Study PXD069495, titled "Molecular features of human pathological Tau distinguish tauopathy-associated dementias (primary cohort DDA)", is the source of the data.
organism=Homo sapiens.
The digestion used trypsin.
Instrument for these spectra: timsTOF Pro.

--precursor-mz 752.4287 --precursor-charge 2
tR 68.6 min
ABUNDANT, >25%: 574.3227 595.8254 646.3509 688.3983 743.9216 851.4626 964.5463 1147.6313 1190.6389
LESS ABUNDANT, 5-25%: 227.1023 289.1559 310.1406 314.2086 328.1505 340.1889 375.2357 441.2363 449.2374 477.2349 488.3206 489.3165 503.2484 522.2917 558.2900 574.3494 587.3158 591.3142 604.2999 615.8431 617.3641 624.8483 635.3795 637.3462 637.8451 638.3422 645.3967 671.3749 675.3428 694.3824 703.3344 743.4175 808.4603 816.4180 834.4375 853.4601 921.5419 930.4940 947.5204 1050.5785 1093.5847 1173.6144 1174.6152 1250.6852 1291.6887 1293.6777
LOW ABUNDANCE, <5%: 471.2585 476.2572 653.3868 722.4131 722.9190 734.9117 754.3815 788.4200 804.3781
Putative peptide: VLTPELYAELR[+0.9840]AK
Assignment confidence: fair, 70%
Other candidates: n/a
Annotated peaks: 375.2357 y3; 488.3206 y4; 617.3641 y5; 688.3983 y6; 851.4626 y7; 964.5463 y8; 1093.5847 y9; 1190.6389 y10; 595.8254 y10^2; 1291.6887 y11; 646.3509 y11^2; 314.2086 b3; 653.3868 b6; 671.3749 y6-NH3; 834.4375 y7-NH3; 947.5204 y8-NH3; 1173.6144 y10-NH3; 587.3158 y10-NH3^2; 637.3462 y11-H2O^2; 694.3824 y12-NH3^2; 522.2917 b5-H2O; 635.3795 b6-H2O; 743.4175 prec-H2O^2; 227.1023 int(PE); 310.1406 int(TPE-H2O); 328.1505 int(TPE); 340.1889 int(PEL); 441.2363 int(LTPE); 471.2585 int(AELR[+0.9840]); 477.2349 int(ELYA); 503.2484 int(PELY); 703.3344 int(PELYAE); 637.8451 y11-H2O^2 iso1; 638.3422 y11-H2O^2 iso2; 743.9216 prec-H2O^2 iso1; 1174.6152 y10-NH3 iso1